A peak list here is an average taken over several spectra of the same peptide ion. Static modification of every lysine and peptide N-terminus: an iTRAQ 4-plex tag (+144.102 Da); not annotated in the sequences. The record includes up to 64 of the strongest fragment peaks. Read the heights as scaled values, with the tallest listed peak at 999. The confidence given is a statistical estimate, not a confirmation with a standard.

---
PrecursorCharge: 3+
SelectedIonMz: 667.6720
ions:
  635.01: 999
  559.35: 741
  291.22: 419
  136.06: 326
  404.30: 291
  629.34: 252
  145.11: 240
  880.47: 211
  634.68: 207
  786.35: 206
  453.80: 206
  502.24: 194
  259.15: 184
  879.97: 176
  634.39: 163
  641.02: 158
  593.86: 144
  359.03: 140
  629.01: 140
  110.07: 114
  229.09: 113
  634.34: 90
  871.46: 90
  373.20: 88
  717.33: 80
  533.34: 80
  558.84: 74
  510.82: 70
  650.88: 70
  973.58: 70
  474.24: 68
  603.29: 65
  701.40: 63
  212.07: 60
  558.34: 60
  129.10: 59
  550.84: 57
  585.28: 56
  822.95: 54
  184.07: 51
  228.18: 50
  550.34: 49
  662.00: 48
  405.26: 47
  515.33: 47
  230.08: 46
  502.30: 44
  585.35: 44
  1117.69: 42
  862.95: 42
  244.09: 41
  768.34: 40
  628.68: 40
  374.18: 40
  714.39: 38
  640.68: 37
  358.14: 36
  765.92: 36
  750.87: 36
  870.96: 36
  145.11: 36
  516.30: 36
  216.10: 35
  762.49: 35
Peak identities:
intact tag 145.11
TN internal 216.10
NE internal 244.09
b_1+ 259.15
y_1+ 291.22
b_2+ 373.20
y_2+ 404.30
y_5++ 453.80
a_3+ 474.24
b_3+ 502.24
y_6-NH3++ 502.30
y_6++ 510.82
y_3-H2O+ 515.33
y_3+ 533.34
y_7-H2O++ 550.34
y_7-NH3++ 550.84
y_7++ 559.35
b_4-H2O+ 585.28
PNKT internal 585.35
y_8-H3PO4++ 593.86
b_4+ 603.29
y_4+ 634.39
prec-H3PO4+++ 635.01
y_9-H3PO4++ 650.88
prec-NH3+++ 662.00
y_10-H3PO4++ 701.40
PNKTE internal 714.39
b_5+ 717.33
y_11-H3PO4++ 765.92
b_6-H3PO4+ 786.35
y_12-H3PO4++ 822.95
y_7+ 1117.69
Best candidate: NNETNS[Phospho]PNKTELK
Confidence: confident, 99%
Modified residues: phosphorylation on S6
Theoretical neutral mass: 1999.9941 Da
Matched intensity: 63%

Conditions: The sample derives from Plasmodium falciparum. MS2 fragmentation method: HCD.